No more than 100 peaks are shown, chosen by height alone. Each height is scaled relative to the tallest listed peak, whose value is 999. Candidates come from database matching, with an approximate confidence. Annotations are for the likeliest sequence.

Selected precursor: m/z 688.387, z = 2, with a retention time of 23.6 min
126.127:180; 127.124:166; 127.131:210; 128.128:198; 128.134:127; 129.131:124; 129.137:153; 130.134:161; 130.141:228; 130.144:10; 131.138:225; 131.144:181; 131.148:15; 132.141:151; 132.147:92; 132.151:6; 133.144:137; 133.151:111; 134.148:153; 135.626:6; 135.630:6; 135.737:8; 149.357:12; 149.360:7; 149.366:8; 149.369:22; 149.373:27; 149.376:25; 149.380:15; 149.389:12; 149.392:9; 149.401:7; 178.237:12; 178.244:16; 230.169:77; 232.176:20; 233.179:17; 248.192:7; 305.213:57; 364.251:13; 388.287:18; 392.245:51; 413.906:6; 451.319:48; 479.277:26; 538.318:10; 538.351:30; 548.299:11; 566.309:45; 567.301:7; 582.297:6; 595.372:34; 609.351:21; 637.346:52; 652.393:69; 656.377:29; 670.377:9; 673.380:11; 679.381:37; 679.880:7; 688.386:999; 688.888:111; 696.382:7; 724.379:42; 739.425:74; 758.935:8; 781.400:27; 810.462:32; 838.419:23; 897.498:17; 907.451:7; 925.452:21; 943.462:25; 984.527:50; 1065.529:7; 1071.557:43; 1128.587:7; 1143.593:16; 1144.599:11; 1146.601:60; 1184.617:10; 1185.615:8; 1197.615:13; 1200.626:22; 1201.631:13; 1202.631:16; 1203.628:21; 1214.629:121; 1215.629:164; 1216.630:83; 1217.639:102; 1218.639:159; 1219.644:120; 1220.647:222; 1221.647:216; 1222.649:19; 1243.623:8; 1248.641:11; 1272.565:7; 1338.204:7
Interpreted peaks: 451.32 is y1; 538.35 is y2; 595.37 is y3; 652.39 is y4; 739.43 is y5; 810.46 is y6; 897.50 is y7; 984.53 is y8; 392.25 is b1; 479.28 is b2; 566.31 is b3; 637.35 is b4; 724.38 is b5; 781.40 is b6; 838.42 is b7; 925.45 is b8; 548.30 is b3-H2O; 364.25 is a1; 538.32 is a3; 609.35 is a4; 696.38 is a5; 679.38 is parent-H2O²⁺; 688.39 is parent²⁺; 305.21 is intact tag; 126.13 is tag reporter; 127.12 is tag reporter; 127.13 is tag reporter; 128.13 is tag reporter; 128.13 is tag reporter; 129.13 is tag reporter; 129.14 is tag reporter; 130.13 is tag reporter; 130.14 is tag reporter; 130.14 is tag reporter; 131.14 is tag reporter; 131.14 is tag reporter; 131.15 is tag reporter; 132.14 is tag reporter; 132.15 is tag reporter; 132.15 is tag reporter; 133.14 is tag reporter; 133.15 is tag reporter; 134.15 is tag reporter; 679.88 is parent-H2O²⁺ 13C; 688.89 is parent²⁺ 13C
Best hit: (tmtpro)-SSSASGGSK(tmtpro) 0.99
Modified residues: a TMTpro tag on the N-terminus and a TMTpro tag on K9 | Share of listed intensity explained: 70% | From protein: ATP-dependent RNA helicase SUPV3L1, mitochondrial (SUPV3L1, Q8IYB8) | Location: 49-57 | Observed mass: 1374.759 Da | Cleavage: one end was not made by the enzyme | Stretches of unproven order: none

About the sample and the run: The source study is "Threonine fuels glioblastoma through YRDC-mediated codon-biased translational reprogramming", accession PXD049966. The sample was prepared from Homo sapiens. Recorded for this sample: strain: GSC456; material: glioblastoma stem cells; health: glioblastoma; fraction: 04. The proteins underwent trypsin digestion. These are HCD spectra acquired on Orbitrap Fusion Lumos.